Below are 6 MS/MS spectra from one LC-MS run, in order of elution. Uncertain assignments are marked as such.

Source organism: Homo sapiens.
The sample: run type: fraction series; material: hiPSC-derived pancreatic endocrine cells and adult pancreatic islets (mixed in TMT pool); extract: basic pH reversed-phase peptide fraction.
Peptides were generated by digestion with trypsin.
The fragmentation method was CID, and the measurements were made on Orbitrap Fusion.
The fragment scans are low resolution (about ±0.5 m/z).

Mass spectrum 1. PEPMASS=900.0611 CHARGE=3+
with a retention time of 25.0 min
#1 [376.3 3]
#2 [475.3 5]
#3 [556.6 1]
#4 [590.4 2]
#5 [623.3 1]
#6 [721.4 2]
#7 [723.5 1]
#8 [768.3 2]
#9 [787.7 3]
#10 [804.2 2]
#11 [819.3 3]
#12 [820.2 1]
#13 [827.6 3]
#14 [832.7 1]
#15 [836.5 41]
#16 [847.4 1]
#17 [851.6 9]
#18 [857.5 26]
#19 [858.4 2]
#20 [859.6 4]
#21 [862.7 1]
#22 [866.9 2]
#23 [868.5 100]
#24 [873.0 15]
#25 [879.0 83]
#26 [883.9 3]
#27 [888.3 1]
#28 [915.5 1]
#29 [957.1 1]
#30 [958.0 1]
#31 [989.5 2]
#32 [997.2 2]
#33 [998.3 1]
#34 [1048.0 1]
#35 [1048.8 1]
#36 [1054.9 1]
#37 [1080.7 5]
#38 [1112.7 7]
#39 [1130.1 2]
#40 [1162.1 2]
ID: [TMT6plex]-TYEGM[Dioxidation]MHSSC[Carbamidomethyl]QQEM[Oxidation]MDVK[TMT6plex] (tentative, 45%); alternatively [TMT6plex]-TYEGMM[Dioxidation]HSSC[Carbamidomethyl]QQEM[Oxidation]MDVK[TMT6plex] (tentative, 40%); alternatively none of these (speculative, 15%)
Positional isomers that this scan does not fully resolve.
From protein: Acyl-protein thioesterase 1 (LYPLA1, O75608)
Assigned peaks under the best match: 376.3 (y1) | 475.3 (y2) | 590.4 (y3) | 868.5 (y5) | 851.6 (b12++) | 989.5 (b14++) | 1112.7 (b16++) | 1162.1 (b17++)

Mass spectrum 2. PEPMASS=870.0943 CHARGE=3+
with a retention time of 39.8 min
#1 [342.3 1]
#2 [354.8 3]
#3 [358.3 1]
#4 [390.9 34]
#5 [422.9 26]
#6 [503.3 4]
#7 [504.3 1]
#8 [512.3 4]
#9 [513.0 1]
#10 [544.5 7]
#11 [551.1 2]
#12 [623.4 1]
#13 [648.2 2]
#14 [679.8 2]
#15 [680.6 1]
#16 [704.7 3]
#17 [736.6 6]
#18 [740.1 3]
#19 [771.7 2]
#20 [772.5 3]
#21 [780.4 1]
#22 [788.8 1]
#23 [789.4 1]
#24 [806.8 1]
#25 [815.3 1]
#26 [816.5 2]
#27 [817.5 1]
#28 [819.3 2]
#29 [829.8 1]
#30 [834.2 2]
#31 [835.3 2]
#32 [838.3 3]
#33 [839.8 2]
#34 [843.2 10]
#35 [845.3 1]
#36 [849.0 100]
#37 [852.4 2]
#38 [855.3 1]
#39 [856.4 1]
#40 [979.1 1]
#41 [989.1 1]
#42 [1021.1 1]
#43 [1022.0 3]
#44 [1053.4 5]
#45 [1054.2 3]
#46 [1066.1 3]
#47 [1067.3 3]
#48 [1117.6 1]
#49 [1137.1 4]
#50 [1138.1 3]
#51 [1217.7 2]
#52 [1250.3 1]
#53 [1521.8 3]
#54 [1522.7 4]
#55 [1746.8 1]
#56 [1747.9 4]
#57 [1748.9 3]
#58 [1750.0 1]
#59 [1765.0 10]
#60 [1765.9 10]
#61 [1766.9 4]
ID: [TMT6plex]-M[Oxidation]VRPN[Deamidated]QDGTLIASC[Carbamidomethyl]SNDQTVR (good, 95%)
Chemical formula: C102[13C]4H179N32[15N]O39S2 | Theoretical neutral mass: 2607.2584 Da | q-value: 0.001 | From protein: Platelet-activating factor acetylhydrolase IB subunit beta (PAFAH1B1, P43034) | Residues the ladder does not order: M1-V2, R3-N5, Q6-D7, G8-I11, S13-D17, Q18-R21
Assigned peaks: 503.3 (y4) | 1521.8 (y14) | 1765.0 (y16) | 1067.3 (y19++) | 422.9 (b5++) | 544.5 (b7++) | 736.6 (b11++) | 771.7 (b12++) | 1053.4 (b17++) | 1747.9 (y16-NH3) | 504.3 (y4 M+1) | 1522.7 (y14 M+1) | 1748.9 (y16-NH3 M+1) | 1765.9 (y16 M+1)

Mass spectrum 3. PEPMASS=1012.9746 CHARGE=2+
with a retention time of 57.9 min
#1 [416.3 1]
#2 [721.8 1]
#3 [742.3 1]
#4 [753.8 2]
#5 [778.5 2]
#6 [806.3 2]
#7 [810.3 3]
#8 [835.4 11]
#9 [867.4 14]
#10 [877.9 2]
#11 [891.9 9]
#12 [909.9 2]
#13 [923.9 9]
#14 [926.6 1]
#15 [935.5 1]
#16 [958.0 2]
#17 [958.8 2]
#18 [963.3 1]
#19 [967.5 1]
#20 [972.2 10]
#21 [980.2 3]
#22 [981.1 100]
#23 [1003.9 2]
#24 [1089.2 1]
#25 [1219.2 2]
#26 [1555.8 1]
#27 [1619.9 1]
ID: [TMT6plex]-GEM[Oxidation]SRPGEVC[Carbamidomethyl]SALNLC[Carbamidomethyl] (good, 85%); alternatively [TMT6plex]-GEMSRP[Oxidation]GEVC[Carbamidomethyl]SALNLC[Carbamidomethyl] (speculative, 5%)
Positional isomers that this scan does not fully resolve.
Chemical formula: C78[13C]4H138N23[15N]O29S3 | Theoretical neutral mass: 2023.9328 Da | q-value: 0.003 | From protein: Prosaposin (PSAP, P07602) | Termini: one end was not made by the enzyme | Residues the ladder does not order: G1-R5, P6-L13
Assigned peaks under the best match: 1219.2 (y11) | 806.3 (b5) | 810.3 (b13++) | 867.4 (b14++) | 923.9 (b15++)

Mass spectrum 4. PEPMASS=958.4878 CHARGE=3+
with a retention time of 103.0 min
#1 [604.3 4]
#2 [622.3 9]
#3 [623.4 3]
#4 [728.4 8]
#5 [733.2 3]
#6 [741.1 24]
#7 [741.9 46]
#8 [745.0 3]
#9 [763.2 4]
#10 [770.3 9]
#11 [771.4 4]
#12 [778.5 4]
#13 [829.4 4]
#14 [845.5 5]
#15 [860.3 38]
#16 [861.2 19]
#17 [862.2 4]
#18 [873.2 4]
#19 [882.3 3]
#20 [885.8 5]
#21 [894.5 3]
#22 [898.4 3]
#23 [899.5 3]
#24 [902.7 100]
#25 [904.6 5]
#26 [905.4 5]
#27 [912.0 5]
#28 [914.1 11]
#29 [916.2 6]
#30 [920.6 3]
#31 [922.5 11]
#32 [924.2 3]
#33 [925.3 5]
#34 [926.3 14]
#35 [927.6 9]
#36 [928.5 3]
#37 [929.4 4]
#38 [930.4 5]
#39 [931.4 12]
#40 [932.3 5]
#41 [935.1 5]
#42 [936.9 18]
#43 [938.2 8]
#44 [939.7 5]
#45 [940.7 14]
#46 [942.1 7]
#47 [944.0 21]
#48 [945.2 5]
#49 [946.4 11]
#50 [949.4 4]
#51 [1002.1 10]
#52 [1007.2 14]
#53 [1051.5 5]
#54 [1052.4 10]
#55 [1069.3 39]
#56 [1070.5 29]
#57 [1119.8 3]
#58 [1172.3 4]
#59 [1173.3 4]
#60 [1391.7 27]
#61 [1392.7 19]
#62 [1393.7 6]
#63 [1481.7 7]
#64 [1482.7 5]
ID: [TMT6plex]-ATLGPTPTTPPQPPDPSQPPPGPMQH via the M+1 peak (speculative, 25%); alternatively none of these (fair, 75%)
Assigned peaks: 763.2 (y7) | 860.3 (y8) | 1481.7 (y14) | 741.1 (y14++) | 902.7 (y17++) | 1052.4 (y20++) | 770.3 (b6) | 1069.3 (b9) | 1391.7 (b12) | 1007.2 (b18++) | 944.0 (y18-H2O++) | 1051.5 (b9-H2O) | 771.4 (b6 M+1) | 861.2 (y8 M+1) | 1070.5 (b9 M+1) | 1392.7 (b12 M+1) | 1482.7 (y14 M+1)

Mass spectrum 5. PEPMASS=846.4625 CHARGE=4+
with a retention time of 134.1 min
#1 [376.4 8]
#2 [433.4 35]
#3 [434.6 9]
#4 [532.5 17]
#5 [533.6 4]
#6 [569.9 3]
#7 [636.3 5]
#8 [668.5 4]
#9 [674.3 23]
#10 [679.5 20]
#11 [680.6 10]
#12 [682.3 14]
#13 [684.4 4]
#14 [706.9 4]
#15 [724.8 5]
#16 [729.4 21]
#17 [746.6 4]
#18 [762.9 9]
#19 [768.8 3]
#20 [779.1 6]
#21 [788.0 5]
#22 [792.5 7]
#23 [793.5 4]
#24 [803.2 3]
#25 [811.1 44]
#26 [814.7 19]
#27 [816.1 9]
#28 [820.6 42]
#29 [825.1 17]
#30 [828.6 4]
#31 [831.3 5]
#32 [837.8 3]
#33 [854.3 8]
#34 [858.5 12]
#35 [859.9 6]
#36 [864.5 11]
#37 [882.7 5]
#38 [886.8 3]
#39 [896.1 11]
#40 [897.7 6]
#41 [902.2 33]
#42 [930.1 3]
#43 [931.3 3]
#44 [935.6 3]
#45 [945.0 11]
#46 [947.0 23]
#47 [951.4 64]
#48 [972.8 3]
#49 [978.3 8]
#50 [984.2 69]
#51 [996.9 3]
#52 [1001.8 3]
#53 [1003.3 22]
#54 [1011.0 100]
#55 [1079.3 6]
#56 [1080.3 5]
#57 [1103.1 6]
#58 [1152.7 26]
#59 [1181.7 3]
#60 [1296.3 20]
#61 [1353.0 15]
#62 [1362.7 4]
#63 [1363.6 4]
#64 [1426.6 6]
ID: unknown

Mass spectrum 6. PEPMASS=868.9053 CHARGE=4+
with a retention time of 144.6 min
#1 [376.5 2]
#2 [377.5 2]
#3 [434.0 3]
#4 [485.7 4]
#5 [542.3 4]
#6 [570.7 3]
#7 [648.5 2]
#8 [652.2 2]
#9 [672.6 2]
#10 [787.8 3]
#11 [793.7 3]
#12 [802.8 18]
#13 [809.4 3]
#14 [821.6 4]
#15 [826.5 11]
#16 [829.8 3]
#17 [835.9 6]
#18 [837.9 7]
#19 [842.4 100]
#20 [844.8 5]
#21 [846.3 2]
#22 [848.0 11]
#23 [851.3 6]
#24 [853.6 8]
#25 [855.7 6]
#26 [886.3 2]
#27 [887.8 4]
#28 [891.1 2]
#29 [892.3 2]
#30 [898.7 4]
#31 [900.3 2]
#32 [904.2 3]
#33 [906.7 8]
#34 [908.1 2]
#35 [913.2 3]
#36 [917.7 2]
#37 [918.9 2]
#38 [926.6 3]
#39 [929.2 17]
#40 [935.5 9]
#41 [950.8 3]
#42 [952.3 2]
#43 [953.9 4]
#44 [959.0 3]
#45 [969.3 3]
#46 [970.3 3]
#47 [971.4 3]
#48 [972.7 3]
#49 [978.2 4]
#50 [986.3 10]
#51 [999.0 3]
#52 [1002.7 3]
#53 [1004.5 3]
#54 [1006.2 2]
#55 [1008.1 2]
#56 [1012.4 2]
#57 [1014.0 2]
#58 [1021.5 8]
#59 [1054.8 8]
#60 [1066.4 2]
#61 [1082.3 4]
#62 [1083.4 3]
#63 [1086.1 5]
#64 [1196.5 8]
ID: [TMT6plex]-FPPLGGGGGIGYEANPGVPPATM[Oxidation]SGSM[Dioxidation]MGSDMR (speculative, 5%); alternatively [TMT6plex]-FPPLGGGGGIGYEANPGVPPATM[Oxidation]SGSMM[Dioxidation]GSDMR (speculative, 5%); alternatively [TMT6plex]-FPPLGGGGGIGYEANPGVPPATMSGSM[Dioxidation]M[Oxidation]GSDMR (speculative, 5%); alternatively [TMT6plex]-FPPLGGGGGIGYEANPGVPPATMSGSM[Dioxidation]MGSDM[Oxidation]R (speculative, 5%); alternatively none of these (fair, 80%)
Positional isomers that this scan does not fully resolve.
Assigned peaks under the best match: 802.8 (y15++) | 1021.5 (y20++) | 1086.1 (y21++) | 935.5 (b18++) | 842.4 (y7-NH3 or y16-H2O++) | 929.2 (y18++ or y8-NH3) | 986.3 (y9-NH3 or y19++)